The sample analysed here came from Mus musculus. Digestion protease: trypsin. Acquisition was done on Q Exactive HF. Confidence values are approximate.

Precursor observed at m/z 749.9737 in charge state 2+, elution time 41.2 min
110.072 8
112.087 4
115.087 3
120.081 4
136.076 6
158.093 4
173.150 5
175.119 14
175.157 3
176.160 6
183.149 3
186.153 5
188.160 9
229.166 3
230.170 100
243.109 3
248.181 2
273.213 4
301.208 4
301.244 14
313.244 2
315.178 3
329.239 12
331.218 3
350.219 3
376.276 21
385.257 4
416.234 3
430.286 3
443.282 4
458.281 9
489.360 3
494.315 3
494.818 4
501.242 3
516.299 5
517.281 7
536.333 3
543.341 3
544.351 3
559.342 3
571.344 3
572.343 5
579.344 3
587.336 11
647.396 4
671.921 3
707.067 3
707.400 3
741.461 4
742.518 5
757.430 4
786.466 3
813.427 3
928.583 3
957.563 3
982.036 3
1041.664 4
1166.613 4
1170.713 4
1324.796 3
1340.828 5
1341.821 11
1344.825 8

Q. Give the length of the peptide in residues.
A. The peptide has 9 residues.

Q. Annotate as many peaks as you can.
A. Imm-R-NH3 (112.087), y1-NH3 (158.093), y1 (175.119), whole tag (230.170), a1 (301.244), b1 (329.239), y3 (385.257), a2 (430.286), b2 (458.281), precursor-NH3^2 (741.461), y4 (742.518), b5 (757.430), y6 (928.583), y7 (1041.664), y8 (1170.713)

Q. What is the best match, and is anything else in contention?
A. (tmt)-VELGEK(tmt)PLR - very strong

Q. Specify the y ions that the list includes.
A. y1, y3, y4, y6, y7 and y8.

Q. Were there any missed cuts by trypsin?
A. Count: 0.

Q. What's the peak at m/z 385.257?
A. Ion y3 is the peak at m/z 385.257: the last 3 residues (PLR), charge 1+.